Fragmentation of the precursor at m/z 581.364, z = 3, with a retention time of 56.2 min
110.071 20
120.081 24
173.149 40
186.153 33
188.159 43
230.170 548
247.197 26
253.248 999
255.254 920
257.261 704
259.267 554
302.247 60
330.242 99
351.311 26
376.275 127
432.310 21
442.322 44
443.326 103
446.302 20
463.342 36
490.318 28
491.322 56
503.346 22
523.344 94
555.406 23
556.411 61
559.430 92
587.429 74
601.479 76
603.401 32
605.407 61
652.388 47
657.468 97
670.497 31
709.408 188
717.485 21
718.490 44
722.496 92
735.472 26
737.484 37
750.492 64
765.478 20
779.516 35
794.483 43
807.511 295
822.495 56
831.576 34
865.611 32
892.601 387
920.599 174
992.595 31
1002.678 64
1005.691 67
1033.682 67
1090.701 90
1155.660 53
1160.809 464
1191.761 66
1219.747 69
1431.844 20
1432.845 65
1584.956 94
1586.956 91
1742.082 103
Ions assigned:
y1: 376.28
y2: 523.34
y3: 652.39
y4: 709.41
y5: 822.50
y7: 992.60
y8: 1155.66
b1: 587.43
b2: 750.49
b3: 807.51
b4: 920.60
b5: 1033.68
b6: 1090.70
b7: 1219.75
a1: 559.43
a2: 722.50
a3: 779.52
a4: 892.60
a5: 1005.69
precursor: 1742.08
immonium F: 120.08
whole tag: 230.17
Proposed peptides:
1. [TMT6plex]-K[TMT6plex]YGLIGEFK[TMT6plex] (confidence 0.99)
Mods: a TMT 6/10/11-plex tag on the N-terminus, a TMT 6/10/11-plex tag on K1 and a TMT 6/10/11-plex tag on K9
Formula: C75[13C]12H139N14[15N]3O19
Calculated monoisotopic mass: 1741.0747 Da
Matched intensity: 34%
Backbone bonds with an ion: 8 of 8
Protein match: Xylose isomerase (KIW84_040385, A0A9D4XA28)
Taxon: Pisum sativum
Residues the ladder does not order: none

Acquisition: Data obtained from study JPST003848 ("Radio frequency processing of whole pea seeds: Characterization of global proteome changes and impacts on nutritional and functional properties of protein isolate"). Taxon: Lathyrus oleraceus subsp. oleraceus. Sample details: material: seed protein isolate. The proteins were cleaved with trypsin. Instrument of acquisition: Q Exactive.